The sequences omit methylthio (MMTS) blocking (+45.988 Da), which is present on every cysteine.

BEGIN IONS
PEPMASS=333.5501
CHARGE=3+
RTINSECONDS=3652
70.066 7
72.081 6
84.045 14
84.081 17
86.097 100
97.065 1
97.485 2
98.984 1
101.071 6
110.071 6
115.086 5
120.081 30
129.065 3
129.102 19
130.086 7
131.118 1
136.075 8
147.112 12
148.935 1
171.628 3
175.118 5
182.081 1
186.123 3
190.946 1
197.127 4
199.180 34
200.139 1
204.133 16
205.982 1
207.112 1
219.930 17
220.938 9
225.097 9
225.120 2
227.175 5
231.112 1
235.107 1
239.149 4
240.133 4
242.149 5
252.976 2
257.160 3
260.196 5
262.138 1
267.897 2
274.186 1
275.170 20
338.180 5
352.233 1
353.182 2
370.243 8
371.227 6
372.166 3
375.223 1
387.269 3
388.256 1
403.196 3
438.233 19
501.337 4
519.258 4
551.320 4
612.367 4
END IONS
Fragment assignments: 86.10: imm. L/I, 120.08: b2-H2O²⁺, 129.10: y1-H2O, 84.08: imm. K-NH3, 84.05: imm. Q-NH3, 147.11: y1, 370.24: b3, 130.09: y1-NH3, 371.23: y3-NH3, 101.07: imm. Q, 260.20: y2, 501.34: y4, 240.13: b2-NH3, 239.15: b2-H2O, 612.37: y5-NH3, 257.16: b2, 352.23: b3-H2O, 388.26: y3
Proposed peptide: KQIQLQLK (near certain, 99%)
PTMs: none
Formula: C45H83N13O12
Monoisotopic mass: 997.6284 Da
Matched intensity: 52%
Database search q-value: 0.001
Organism: Saccharomyces cerevisiae
Precursor neutral mass: 997.628 Da
Residues the ladder does not order: K1-Q2

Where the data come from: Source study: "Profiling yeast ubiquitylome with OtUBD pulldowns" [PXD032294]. Origin (species): Saccharomyces cerevisiae. The study tests an affinity resin built from a high-affinity ubiquitin-binding domain (OtUBD) for enriching ubiquitylated proteins from budding yeast lysates. One experiment compares OtUBD resin with a control resin under native and denaturing lysis. A second compares OtUBD-enriched ubiquitylomes of wild-type yeast with E3 ligase deletion strains (bre1Δ, pib1Δ) by label-free quantitation. Experimental condition: material: whole cell lysate, affinity pulldown eluate; medium: YPD; time: mid-exponential phase. The protein sample was treated with trypsin for digestion. The mass spectrometer was Q Exactive.